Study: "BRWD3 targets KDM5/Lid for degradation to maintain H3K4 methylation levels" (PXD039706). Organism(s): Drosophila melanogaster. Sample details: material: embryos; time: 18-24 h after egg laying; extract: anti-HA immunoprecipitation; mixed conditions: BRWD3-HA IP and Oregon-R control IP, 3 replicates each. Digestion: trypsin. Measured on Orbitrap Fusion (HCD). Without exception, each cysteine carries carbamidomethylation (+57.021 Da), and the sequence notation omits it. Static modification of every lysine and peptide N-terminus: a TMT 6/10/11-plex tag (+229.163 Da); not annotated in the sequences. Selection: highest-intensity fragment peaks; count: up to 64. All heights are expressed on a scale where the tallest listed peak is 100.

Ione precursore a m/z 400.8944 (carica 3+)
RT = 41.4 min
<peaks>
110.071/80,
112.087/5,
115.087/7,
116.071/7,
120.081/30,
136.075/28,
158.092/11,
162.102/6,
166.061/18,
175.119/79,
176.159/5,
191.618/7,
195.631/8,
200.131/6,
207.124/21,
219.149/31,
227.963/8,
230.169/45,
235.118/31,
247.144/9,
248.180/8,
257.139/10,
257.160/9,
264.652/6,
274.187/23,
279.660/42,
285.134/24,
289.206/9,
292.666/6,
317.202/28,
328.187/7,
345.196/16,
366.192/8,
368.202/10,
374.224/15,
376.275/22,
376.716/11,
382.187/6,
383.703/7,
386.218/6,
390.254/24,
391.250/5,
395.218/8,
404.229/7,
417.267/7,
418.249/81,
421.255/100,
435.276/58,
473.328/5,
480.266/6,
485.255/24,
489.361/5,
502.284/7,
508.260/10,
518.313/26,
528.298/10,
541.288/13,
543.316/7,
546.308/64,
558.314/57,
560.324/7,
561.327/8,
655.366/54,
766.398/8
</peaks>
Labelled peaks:
y1: 175.119
y2: 274.187
y3: 421.255
y4: 558.314
y4²⁺: 279.660
y5: 655.366
y5²⁺: 328.187
b1: 317.202
b2: 418.249
b3: 546.308
y1-NH3: 158.092
y2-NH3: 257.160
y3-NH3: 404.229
y4-NH3: 541.288
y6-NH3: 766.398
y6-NH3²⁺: 383.703
b3-H2O: 528.298
a1: 289.206
a2: 390.254
a3: 518.313
precursor-NH3³⁺: 395.218
internal PH-CO: 207.124
internal FV-CO: 219.149
internal PH: 235.118
internal FV: 247.144
internal HF-CO: 257.139
internal HF: 285.134
internal PHF: 382.187
immonium H: 110.071
immonium R-NH3: 112.087
immonium F: 120.081
intact tag: 230.169
Candidate sequences: {"STQPHFVR": "very strong, 99%"}
Mods: only the fixed ones; Elemental formula: C51[13C]4H86N15[15N]O14; Precursor error: -0.0 ppm; Intensity explained: 73%; Bonds covered: 7 of 7; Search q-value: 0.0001; Observed mass: 1199.661 Da; Order taken from the database: none